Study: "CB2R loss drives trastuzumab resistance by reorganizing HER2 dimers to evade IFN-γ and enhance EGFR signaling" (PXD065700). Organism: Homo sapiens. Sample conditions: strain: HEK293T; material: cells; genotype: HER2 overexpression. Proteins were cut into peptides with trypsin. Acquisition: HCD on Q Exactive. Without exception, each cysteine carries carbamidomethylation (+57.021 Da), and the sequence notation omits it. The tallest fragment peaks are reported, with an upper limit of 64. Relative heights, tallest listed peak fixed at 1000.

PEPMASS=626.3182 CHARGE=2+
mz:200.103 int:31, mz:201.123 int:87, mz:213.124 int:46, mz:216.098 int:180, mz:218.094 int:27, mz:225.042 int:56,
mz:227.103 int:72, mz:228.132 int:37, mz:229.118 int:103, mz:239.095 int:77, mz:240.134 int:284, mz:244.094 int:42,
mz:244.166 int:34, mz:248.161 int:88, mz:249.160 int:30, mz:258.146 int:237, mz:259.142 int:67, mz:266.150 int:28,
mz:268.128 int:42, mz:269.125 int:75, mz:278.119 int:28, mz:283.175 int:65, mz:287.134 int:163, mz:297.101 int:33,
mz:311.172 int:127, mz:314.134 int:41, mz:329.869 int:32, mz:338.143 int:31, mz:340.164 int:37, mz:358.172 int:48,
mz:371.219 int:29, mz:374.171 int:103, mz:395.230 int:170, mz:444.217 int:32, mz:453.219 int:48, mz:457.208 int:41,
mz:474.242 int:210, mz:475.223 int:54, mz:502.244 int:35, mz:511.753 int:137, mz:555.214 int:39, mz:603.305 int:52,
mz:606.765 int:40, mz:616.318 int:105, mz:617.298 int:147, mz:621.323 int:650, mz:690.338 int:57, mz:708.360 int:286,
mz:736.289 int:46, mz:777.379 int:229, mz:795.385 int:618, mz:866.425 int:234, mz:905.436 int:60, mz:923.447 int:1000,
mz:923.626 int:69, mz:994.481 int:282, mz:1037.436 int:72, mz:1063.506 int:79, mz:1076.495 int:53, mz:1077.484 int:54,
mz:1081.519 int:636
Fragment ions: 923.447 -> y9, 621.323 -> y5, 1081.519 -> y11, 795.385 -> y7, 708.360 -> y6, 240.134 -> b3-H2O, 994.481 -> y10, 258.146 -> b3, 866.425 -> y8, 777.379 -> y7-H2O, 216.098 -> internal SAG, 395.230 -> y3, 287.134 -> internal SAGA, 311.172 -> b4-H2O, 374.171 -> internal PEF, 248.161 -> y2, 1063.506 -> y11-H2O, 227.103 -> internal PE, 905.436 -> y9-H2O, 690.338 -> y6-H2O, 475.223 -> internal PEFT, 603.305 -> y5-H2O, 453.219 -> y9-H2O++, 314.134 -> internal SPE, 200.103 -> internal AGA
Peptide: AVSAGASSPEFTK (secure, 99%)
Modifications: none | Elemental formula: C54H86N14O20 | Precursor mass error: +6.0 ppm | Backbone bonds with an ion: 9 of 12 | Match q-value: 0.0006